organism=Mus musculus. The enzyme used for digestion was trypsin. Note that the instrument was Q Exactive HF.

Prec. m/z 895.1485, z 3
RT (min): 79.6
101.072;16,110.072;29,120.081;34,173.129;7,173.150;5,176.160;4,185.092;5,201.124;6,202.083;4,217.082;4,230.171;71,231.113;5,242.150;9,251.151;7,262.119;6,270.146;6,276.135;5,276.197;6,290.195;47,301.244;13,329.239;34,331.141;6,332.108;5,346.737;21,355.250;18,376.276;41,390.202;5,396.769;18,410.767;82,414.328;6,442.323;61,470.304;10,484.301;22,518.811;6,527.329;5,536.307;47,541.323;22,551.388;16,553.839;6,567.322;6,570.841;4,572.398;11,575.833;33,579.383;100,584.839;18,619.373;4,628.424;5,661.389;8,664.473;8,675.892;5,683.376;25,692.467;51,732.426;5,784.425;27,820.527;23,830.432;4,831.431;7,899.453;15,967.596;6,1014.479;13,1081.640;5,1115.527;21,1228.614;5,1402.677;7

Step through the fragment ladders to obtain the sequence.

Charge 3+ and m/z 895.1485 put the neutral mass of the precursor at 2682.424 Da.

y-ion series, C-terminus onward, starting at 19.018 (water plus a proton):
y1 376.276: +357.258 = K(+229.16)
y2 536.307: +160.031 = C(+57.02)
y3 683.376: +147.069 = F
y4 784.425: +101.049 = T
y5 899.453: +115.028 = D
y6 1014.479: +115.026 = D
y7 1115.527: +101.048 = T
y8 1228.614: +113.087 = L/I
y10 1402.677: +174.063 = a mass that would fit S + S
What remains between the final y ion and the whole peptide (MH+)? 1280.75 = residues left unassigned

b ladder, read from the N-terminal end, beginning with a proton (1.007):
b1 329.239: +328.232 = V with the terminal +229.16
b2 442.323: +113.084 = L/I
b3 579.383: +137.060 = H
b4 692.467: +113.084 = L/I
b5 820.527: +128.060 = Q
b6 967.596: +147.069 = F
b7 1081.640: +114.044 = N

From b 1081.640, y 1402.677 and the neutral mass: 200.12 = a gap that could be L/I + S, or T + V

Together the steps give [TMT6plex]-VLHLQFN[gap 200.12][gap 174.063]LTDDTFC[Carbamidomethyl]K[TMT6plex], with each open stretch written as its mass. Read L as L or I.

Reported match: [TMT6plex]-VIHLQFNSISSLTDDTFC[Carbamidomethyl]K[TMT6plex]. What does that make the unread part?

Gap 200.12 -> SI (200.116)
Gap 174.063 -> SS (174.064)
Its calculated mass is 2682.409 Da, and the precursor gives 2682.424.

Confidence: almost certain
Labelled peaks: 101.072 = imm(Q), 110.072 = imm(H), 120.081 = imm(F), 173.129 = internal SI-CO, 201.124 = internal SI, 202.083 = internal NS, 217.082 = internal TD, 230.171 = intact tag, 242.150 = internal LQ, 251.151 = internal IH, 262.119 = internal FN, 276.135 = internal QF, 290.195 = b(3)^2+, 301.244 = a(1), 329.239 = b(1), 332.108 = internal TDD, 346.737 = b(4)^2+, 376.276 = y(1), 410.767 = b(5)^2+, 414.328 = a(2), 442.323 = b(2), 484.301 = b(6)^2+, 536.307 = y(2), 541.323 = b(7)^2+, 551.388 = a(3), 575.833 = b(8)-H2O^2+, 579.383 = b(3), 584.839 = b(8)^2+, 664.473 = a(4), 675.892 = b(10)-H2O^2+, 683.376 = y(3), 692.467 = b(4), 784.425 = y(4), 820.527 = b(5), 899.453 = y(5), 967.596 = b(6), 1014.479 = y(6), 1081.640 = b(7), 1115.527 = y(7), 1228.614 = y(8), 1402.677 = y(10)